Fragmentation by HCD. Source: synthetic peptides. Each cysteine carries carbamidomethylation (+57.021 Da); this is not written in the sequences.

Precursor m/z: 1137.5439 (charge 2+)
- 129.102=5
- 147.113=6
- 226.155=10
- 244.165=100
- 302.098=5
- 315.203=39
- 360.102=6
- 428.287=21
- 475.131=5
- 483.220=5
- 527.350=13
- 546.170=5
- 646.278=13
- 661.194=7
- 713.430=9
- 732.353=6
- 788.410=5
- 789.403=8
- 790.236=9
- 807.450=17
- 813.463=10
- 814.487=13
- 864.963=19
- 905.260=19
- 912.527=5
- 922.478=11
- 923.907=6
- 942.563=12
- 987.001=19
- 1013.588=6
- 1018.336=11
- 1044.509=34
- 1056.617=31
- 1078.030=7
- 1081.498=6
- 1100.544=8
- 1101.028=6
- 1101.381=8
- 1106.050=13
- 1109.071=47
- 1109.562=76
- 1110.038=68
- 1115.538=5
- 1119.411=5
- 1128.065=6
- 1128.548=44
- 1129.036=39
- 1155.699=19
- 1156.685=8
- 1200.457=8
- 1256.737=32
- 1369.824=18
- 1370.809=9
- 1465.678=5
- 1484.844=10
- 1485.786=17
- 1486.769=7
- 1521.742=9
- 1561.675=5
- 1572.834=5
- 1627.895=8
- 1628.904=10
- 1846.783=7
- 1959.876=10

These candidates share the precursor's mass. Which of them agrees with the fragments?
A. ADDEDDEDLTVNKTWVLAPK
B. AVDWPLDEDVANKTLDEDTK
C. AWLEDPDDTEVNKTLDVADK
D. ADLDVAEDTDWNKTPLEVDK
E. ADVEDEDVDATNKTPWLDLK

Chosen: A (ADDEDDEDLTVNKTWVLAPK). For the b and y ions, the match counts are 29 for A, 1 for B, 1 for C, 2 for D and 2 for E.

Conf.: 99%
Peak annotations:
129.102  y1-H2O
147.113  y1
226.155  y2-H2O
244.165  y2
302.098  b3
315.203  y3
360.102  int(DDE)
428.287  y4
475.131  int(DDED)
527.350  y5
546.170  b5
661.194  b6
713.430  y6
790.236  b7
807.450  y14²⁺
814.487  y7
864.963  y15²⁺
905.260  b8
922.478  y16²⁺
923.907  b16²⁺
942.563  y8
987.001  y17²⁺
1018.336  b9
1044.509  y18²⁺
1056.617  y9
1101.381  b10-H2O
1119.411  b10
1128.548  parent-H2O²⁺
1129.036  parent-NH3²⁺
1155.699  y10
1200.457  b11-H2O
1256.737  y11
1369.824  y12
1484.844  y13
1561.675  b14
1846.783  b16
1959.876  b17